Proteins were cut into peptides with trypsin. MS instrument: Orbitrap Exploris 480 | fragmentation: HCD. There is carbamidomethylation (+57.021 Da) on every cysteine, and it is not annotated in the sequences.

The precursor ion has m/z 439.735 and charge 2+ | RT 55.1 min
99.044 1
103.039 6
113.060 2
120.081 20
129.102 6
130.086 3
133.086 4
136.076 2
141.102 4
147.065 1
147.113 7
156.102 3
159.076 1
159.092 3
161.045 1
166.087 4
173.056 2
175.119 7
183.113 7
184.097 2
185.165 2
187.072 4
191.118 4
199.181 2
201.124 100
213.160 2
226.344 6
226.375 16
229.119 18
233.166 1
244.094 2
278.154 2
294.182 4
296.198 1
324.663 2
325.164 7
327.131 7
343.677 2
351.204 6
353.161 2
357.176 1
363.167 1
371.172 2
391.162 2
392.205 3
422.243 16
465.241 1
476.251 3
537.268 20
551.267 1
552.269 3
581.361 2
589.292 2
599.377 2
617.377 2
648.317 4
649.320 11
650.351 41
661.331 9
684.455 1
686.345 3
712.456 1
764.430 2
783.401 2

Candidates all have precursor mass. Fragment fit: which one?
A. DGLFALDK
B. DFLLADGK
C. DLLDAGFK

C, which is DLLDAGFK.

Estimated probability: 0.99
Peaks accounted for: a2 at 201.124; y6 at 650.351; y5 at 537.268; immonium F at 120.081; b2 at 229.119; y4 at 422.243; y1 at 147.113; y1-H2O at 129.102; y3 at 351.204; int(DA) at 187.072; y2 at 294.182; y1-NH3 at 130.086; int(DAG) at 244.094; int(DAGF) at 391.162; int(LDAG) at 357.176; int(DA-CO) at 159.076